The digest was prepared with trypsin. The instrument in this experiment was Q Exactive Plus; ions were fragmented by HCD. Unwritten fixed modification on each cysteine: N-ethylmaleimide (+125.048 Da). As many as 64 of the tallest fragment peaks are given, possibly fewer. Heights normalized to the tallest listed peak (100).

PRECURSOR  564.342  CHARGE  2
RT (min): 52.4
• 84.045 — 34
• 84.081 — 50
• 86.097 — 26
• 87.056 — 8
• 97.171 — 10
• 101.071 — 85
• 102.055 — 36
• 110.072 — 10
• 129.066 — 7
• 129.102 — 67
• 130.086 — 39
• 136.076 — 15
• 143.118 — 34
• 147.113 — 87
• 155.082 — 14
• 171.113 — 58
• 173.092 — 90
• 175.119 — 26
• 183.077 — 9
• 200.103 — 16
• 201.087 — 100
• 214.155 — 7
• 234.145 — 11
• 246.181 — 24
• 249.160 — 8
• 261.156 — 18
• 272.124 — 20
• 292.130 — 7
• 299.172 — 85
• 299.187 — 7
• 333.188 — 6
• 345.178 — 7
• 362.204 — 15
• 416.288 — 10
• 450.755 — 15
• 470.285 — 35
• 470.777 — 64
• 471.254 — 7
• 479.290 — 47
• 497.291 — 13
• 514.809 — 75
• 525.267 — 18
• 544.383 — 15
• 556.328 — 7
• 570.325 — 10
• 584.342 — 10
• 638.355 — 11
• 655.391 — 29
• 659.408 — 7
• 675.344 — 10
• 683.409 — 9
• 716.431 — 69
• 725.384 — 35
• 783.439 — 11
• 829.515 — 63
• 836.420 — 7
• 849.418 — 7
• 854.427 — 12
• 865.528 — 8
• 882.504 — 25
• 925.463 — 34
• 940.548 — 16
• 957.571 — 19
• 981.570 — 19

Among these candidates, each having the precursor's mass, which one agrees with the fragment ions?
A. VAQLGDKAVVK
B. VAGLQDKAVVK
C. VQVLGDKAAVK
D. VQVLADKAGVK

VAQLGDKAVVK, labeled A. A count of matched b and y ions gives 15 for A, 12 for B, 5 for C and 5 for D.

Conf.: firm, 99%
Peak labels: y1 (147.113), y2 (246.181), y4 (416.288), y5 (544.383), y6 (659.408), y7 (716.431), y8 (829.515), y9 (957.571), y9++ (479.290), y10++ (514.809), b2 (171.113), b3 (299.172), b8 (783.439), b9 (882.504), b10 (981.570), y1-H2O (129.102), y1-NH3 (130.086), y9-NH3 (940.548), y9-H2O++ (470.285), y9-NH3++ (470.777), a2 (143.118), int AQ (200.103), immonium Q-NH3 (84.045), immonium K-NH3 (84.081), immonium L/I (86.097), immonium Q (101.071)